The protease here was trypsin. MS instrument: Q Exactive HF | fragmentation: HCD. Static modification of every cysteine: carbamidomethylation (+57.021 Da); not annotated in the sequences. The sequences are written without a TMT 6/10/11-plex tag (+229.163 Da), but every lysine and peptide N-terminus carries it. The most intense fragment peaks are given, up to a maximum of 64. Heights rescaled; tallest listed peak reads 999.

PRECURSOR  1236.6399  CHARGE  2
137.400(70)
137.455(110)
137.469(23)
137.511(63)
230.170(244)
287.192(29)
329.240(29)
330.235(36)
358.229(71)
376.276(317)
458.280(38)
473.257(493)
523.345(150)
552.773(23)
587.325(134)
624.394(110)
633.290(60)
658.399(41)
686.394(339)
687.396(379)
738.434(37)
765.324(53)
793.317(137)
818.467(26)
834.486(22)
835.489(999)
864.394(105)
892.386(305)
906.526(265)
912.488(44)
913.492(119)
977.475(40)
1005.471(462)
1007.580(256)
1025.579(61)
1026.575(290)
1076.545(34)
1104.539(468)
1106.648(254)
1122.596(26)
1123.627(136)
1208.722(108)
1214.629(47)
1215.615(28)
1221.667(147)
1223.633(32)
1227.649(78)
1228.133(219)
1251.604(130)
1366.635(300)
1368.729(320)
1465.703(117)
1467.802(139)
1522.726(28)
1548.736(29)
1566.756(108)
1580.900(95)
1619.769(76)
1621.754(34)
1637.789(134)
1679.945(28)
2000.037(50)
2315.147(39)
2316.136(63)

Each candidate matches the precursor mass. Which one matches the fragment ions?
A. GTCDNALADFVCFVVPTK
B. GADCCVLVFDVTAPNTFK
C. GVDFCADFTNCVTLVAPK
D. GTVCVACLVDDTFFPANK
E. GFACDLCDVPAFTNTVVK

Answer B: GADCCVLVFDVTAPNTFK.

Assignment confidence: very strong
Marked peaks: [(230.170, "tag ion"), (287.192, "b1"), (330.235, "a2"), (358.229, "b2"), (376.276, "y1"), (473.257, "b3"), (523.345, "y2"), (624.394, "y3"), (633.290, "b4"), (738.434, "y4"), (765.324, "a5"), (793.317, "b5"), (818.467, "y5-NH3"), (835.489, "y5"), (864.394, "a6"), (892.386, "b6"), (906.526, "y6"), (977.475, "a7"), (1005.471, "b7"), (1007.580, "y7"), (1076.545, "a8"), (1104.539, "b8"), (1106.648, "y8"), (1221.667, "y9"), (1228.133, "precursor-NH3(2+)"), (1251.604, "b9"), (1366.635, "b10"), (1368.729, "y10"), (1465.703, "b11"), (1467.802, "y11"), (1548.736, "b12-H2O"), (1566.756, "b12"), (1580.900, "y12"), (1619.769, "b13-H2O"), (1637.789, "b13"), (1679.945, "y13"), (2000.037, "y15")]